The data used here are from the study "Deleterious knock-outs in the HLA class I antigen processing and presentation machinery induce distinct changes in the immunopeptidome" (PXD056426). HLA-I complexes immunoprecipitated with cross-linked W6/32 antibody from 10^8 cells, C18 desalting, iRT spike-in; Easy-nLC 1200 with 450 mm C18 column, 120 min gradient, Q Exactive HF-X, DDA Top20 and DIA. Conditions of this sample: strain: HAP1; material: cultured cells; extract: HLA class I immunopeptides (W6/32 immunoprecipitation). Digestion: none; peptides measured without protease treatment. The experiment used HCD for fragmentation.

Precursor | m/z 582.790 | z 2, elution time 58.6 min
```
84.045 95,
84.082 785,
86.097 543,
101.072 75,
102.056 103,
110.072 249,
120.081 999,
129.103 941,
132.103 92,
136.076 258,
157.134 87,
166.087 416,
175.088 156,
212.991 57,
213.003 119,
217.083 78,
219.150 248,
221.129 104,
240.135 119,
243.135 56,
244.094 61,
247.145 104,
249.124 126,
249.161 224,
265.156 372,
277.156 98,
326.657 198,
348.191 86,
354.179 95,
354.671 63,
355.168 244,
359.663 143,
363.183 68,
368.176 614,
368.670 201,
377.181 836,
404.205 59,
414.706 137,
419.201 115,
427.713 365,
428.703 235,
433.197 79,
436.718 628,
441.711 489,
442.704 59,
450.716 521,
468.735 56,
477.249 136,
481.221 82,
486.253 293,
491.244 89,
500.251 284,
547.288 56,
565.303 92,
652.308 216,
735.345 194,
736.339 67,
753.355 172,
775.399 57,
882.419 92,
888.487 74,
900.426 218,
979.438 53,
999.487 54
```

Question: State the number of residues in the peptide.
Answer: Number of residues: 9.

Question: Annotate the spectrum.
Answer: 120.081 is Imm-F, 377.181 is b(6)++, 84.082 is Imm-K-NH3, 368.176 is b(6)-H2O++, 450.716 is b(7)++, 441.711 is b(7)-H2O++, 166.087 is y(1), 265.156 is y(2), 500.251 is b(8)++, 110.072 is Imm-H, 900.426 is b(7), 652.308 is b(5), 368.670 is b(6)-NH3++, 326.657 is b(5)++, 735.345 is b(6)-H2O, 753.355 is b(6), 249.124 is b(4)-H2O++, 240.135 is b(2)-H2O, 247.145 is y(2)-H2O, 102.056 is Imm-E, 84.045 is Imm-E-H2O, 882.419 is b(7)-H2O, 491.244 is b(8)-H2O++, 348.191 is internal-TFV, 101.072 is Imm-Q, 999.487 is b(8)

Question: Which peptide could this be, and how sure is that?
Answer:
- KEQEHTFVF (confidence 99%)

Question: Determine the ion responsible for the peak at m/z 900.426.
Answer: Peak at m/z 900.426, assigned b(7): the first 7 residues (KEQEHTF), charge 1+.